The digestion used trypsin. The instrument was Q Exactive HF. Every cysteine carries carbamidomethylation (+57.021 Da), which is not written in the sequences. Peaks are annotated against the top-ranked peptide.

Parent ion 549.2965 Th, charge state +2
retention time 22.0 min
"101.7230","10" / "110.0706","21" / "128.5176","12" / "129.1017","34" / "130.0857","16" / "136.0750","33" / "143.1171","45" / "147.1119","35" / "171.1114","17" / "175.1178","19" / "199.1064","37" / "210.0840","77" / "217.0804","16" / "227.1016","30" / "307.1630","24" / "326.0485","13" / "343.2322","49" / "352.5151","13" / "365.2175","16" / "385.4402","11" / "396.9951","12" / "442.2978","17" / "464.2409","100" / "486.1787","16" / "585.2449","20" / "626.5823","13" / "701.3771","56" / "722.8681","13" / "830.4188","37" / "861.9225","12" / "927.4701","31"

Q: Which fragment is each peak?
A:
- 147.1119: y1
- 343.2322: y3
- 442.2978: y4
- 701.3771: y7
- 830.4188: y8
- 927.4701: y9
- 464.2409: y9++
- 171.1114: b2
- 129.1017: y1-H2O
- 130.0857: y1-NH3
- 143.1171: a2
- 199.1064: internal PE-CO
- 227.1016: internal PE
- 486.1787: internal PEGSD
- 585.2449: internal PEGSDV

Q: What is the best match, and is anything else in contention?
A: AVPEGSDVPVK [99%]

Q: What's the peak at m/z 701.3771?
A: The m/z 701.3771 peak is y7, meaning the last 7 residues (GSDVPVK), charge 1+.

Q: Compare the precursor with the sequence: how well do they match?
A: By calculation the m/z is 549.2955, which means an error of +1.8 ppm.